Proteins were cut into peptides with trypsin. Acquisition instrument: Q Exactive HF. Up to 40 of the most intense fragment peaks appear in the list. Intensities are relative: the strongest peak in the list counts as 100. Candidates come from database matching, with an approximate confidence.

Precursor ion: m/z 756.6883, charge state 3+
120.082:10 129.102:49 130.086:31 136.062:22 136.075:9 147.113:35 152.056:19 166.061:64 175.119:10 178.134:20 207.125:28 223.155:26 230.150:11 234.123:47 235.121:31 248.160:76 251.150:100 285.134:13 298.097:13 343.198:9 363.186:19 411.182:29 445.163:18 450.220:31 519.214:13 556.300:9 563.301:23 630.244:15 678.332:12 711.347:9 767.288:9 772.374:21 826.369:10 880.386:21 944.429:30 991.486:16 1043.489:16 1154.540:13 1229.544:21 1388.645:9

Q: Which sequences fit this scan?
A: IHC[+57.0215]FHGQPHYAEIDISDTK - firm

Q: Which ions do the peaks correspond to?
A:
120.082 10 imm. F
129.102 49 y(1)-H2O
130.086 31 y(1)-NH3
136.062 22 none
136.075 9 imm. Y
147.113 35 y(1)
152.056 19 none
166.061 64 none
175.119 10 none
178.134 20 none
207.125 28 none
223.155 26 a(2)
230.150 11 y(2)-H2O
234.123 47 none
235.121 31 none
248.160 76 y(2)
251.150 100 b(2)
285.134 13 FH internal
298.097 13 HC[+57.0215] internal
343.198 9 none
363.186 19 y(3)
411.182 29 b(3)
445.163 18 HC[+57.0215]F internal
450.220 31 y(4)
519.214 13 none
556.300 9 none
563.301 23 y(5)
630.244 15 none
678.332 12 y(6)
711.347 9 PHYAEI internal
767.288 9 none
772.374 21 none
826.369 10 none
880.386 21 b(7)
944.429 30 b(16)-H2O^2
991.486 16 y(9)
1043.489 16 none
1154.540 13 y(10)
1229.544 21 none
1388.645 9 y(12)

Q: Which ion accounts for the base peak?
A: m/z 251.150, ion b(2), the first 2 residues (IH), charge 1+.